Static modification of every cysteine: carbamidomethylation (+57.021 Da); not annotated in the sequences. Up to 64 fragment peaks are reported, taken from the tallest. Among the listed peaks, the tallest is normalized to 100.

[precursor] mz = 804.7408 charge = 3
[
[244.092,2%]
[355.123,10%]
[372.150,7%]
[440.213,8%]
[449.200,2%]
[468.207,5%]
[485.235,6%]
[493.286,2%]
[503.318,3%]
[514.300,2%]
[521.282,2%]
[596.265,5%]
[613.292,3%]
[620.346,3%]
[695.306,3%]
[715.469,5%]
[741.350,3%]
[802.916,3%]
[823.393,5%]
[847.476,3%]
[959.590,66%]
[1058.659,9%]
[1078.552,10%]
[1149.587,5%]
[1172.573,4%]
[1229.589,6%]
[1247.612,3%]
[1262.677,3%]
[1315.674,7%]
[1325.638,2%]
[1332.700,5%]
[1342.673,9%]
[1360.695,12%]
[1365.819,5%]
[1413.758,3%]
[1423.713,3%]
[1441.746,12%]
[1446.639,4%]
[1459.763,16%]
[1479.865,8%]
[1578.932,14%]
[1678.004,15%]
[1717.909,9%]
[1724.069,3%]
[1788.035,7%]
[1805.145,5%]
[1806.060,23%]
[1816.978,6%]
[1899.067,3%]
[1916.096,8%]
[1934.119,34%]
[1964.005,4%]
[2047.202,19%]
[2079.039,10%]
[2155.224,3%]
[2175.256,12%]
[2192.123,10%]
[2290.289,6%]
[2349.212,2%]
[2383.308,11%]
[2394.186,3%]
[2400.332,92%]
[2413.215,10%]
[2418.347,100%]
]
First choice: GYLDM[+15.9949]VINDILAPNLQWHAGR
Assignment confidence: 0.90
Modified residues: oxidation on M5; Mass error: -2.1 ppm; Matched intensity: 9%; Backbone bonds with an ion: 9 of 20; Protein match: Dynein axonemal assembly factor 5 (Dnaaf5, B9EJR8); Organism: Mus musculus; Precursor neutral mass: 2411.201 Da
Fragment annotation: b4 (449.200); b6 (695.306); y14++ (802.916); y9 (1078.552); y10 (1149.587); y11 (1262.677); y15 (1717.909); y16 (1816.978); y17 (1964.005); y18 (2079.039); y19 (2192.123)

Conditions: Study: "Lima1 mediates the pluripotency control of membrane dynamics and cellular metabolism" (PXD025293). Material from Mus musculus was analysed. Recorded for this sample: treatment: proximity-dependent biotinylation of Lima1 interactors; extract: anti-biotin antibody enrichment of biotinylated peptides. Digested with trypsin. Run on timsTOF Pro. Where isotope peaks gave a fragment's charge, it was converted to its singly charged m/z.